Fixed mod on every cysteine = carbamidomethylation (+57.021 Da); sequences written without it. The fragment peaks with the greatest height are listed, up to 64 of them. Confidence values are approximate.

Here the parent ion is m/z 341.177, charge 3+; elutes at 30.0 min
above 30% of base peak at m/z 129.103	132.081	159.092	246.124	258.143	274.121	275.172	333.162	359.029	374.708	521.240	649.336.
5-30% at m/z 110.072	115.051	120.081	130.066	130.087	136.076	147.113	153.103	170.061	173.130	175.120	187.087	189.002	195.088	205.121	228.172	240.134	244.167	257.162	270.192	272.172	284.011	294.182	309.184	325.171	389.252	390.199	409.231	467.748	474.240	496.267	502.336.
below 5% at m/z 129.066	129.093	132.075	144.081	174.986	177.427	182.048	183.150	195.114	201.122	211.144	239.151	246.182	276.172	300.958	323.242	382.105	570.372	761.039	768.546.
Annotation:
147.11,y(1)
275.17,y(2)
390.20,y(3)
521.24,y(4)
649.34,y(5)
325.17,y(5)++
374.71,y(6)++
467.75,y(7)++
274.12,b(2)
129.10,y(1)-H2O
130.09,y(1)-NH3
257.16,y(2)-H2O
258.14,y(2)-NH3
246.12,a(2)
474.24,int VKMD
159.09,immonium W
Proposed sequence: SWVKMDQK
Certainty: 99%
Explained intensity: 48% | Measured neutral mass: 1020.509 Da

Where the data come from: The sample derives from Homo sapiens. Proteins were cut into peptides with trypsin. MS/MS fragmentation: HCD.